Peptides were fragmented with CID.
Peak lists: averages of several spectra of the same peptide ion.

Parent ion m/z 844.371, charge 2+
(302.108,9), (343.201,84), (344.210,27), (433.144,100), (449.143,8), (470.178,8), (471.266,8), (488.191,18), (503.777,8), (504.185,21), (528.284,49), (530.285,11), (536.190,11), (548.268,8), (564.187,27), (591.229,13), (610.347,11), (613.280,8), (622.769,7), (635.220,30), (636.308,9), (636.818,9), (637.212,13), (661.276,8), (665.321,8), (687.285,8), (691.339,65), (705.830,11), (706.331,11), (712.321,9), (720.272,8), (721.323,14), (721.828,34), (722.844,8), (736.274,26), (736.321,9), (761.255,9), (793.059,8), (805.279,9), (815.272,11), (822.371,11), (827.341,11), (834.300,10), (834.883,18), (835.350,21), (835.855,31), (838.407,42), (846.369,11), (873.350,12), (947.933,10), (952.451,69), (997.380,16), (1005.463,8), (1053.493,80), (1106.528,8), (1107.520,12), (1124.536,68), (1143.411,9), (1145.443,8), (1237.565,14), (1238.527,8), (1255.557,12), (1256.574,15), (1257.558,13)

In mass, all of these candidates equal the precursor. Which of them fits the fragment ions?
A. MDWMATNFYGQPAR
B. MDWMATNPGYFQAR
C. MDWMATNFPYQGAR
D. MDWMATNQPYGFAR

Choice A (MDWMATNFYGQPAR).

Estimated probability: 99%
Interpreted peaks: 433.144 b3, 343.201 y3, 1053.493 y9, 952.451 y8, 1124.536 y10, 691.339 y6, 528.284 y5, 838.407 y7, 835.855 precursor-NH3++, 635.220 b5, 344.210 y3 M+1, 564.187 b4, 736.274 b6, 835.350 precursor-H2O++, 504.185 internal DWMA, 997.380 b8, 1256.574 y11 M+1, 721.323 y12++, 1237.565 y11-H2O, 1257.558 y11 M+2, 1107.520 y10-NH3, 1255.557 y11, 536.190 a4, 712.321 y12-H2O++, 302.108 internal DW, 1143.411 b9-NH3, 1106.528 y10-H2O, 1238.527 y11-NH3, 471.266 y4